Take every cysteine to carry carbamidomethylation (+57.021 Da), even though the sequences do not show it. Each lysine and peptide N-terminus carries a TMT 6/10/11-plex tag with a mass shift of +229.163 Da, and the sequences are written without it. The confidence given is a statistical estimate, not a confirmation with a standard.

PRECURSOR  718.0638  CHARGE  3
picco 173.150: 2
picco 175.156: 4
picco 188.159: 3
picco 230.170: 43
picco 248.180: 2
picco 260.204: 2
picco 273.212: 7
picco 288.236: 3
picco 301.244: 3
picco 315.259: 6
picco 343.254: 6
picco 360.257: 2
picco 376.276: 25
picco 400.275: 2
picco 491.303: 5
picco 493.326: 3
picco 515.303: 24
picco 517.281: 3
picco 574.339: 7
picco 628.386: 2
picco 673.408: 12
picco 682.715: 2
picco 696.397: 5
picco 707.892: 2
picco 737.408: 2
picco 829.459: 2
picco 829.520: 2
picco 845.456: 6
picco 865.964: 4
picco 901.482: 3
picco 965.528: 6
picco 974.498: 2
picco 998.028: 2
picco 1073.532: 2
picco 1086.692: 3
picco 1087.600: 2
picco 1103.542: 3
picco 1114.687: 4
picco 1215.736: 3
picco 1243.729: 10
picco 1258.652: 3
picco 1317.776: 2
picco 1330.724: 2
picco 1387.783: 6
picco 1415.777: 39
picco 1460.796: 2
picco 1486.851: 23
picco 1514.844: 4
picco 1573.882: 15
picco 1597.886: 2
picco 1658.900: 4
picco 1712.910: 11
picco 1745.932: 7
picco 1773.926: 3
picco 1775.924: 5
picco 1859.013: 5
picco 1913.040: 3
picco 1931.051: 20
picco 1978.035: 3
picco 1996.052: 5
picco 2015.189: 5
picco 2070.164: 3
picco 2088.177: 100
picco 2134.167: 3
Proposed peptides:
1) LGDLKEEGDVM[Oxidation]DK: firm
Modifications: oxidation on M11
Molecular formula: C84[13C]12H161N18[15N]3O31S
Mass error: -0.3 ppm
Share of listed intensity explained: 55%
Bond coverage: 11 of 12
From protein: Pumilio homolog 1 (Pum1, Q80U78)
Position in protein: 266-278
Order taken from the database: G8-D9
Ions assigned:
m/z 376.276: y1
m/z 491.303: y2
m/z 737.408: y4
m/z 343.254: b1
m/z 400.275: b2
m/z 515.303: b3
m/z 628.386: b4
m/z 493.326: b5^2+
m/z 1114.687: b6
m/z 1243.729: b7
m/z 1415.777: b9
m/z 1514.844: b10
m/z 574.339: y3-CH4SO
m/z 673.408: y4-CH4SO
m/z 845.456: y6-CH4SO
m/z 974.498: y7-CH4SO
m/z 1103.542: y8-CH4SO
m/z 1460.796: y9-CH4SO
m/z 1573.882: y10-CH4SO
m/z 1745.932: y12-CH4SO
m/z 1597.886: b11-CH4SO
m/z 1712.910: b12-CH4SO
m/z 315.259: a1
m/z 1086.692: a6
m/z 1215.736: a7
m/z 1387.783: a9
m/z 1486.851: a10
m/z 230.170: cleaved tag

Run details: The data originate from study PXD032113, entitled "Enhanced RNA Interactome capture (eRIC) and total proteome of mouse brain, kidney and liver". Origin (species): Mus musculus. Sample details: strain: C57BL/6J; genotype: wild type. Digestion of the proteins employed trypsin. Source instrument: Orbitrap Fusion Lumos.